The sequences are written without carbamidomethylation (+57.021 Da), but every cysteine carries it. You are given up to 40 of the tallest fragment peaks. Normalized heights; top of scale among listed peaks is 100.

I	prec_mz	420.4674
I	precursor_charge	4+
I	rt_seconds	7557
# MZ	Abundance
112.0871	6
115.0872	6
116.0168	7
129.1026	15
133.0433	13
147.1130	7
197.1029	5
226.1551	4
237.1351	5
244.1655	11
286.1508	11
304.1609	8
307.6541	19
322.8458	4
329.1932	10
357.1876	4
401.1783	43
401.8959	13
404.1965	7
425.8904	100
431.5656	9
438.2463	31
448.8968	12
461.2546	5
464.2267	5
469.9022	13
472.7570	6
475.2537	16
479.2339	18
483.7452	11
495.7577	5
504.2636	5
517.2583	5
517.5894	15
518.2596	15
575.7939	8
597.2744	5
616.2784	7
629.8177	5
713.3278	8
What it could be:
1. REN[Deamidated]GRVPRPPDCPK	0.98
PTMs: deamidation on N3
Formula: C69H115N25O22S
Intensity explained: 63%
Bond coverage: 9 of 13
Assignments:
imm. R-NH3	112.09
y1-H2O	129.10
imm. C(cam)	133.04
y1	147.11
y2-H2O	226.16
y2	244.17
b2	286.15
b5(2+)	307.65
b8(3+)	322.85
b6(2+)	357.19
b3	401.18
y3	404.20
b11(3+)	425.89
b8-NH3(2+)	475.25
b12(3+)	479.23
y8(2+)	483.75
b5-NH3	597.27
y5	616.28
b11-NH3(2+)	629.82
y6	713.33

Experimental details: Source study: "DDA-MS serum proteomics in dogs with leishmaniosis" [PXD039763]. Material from Canis lupus familiaris was analysed. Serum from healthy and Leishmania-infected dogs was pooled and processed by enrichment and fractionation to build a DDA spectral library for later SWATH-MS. The digestion used trypsin. Spectra from Q Exactive.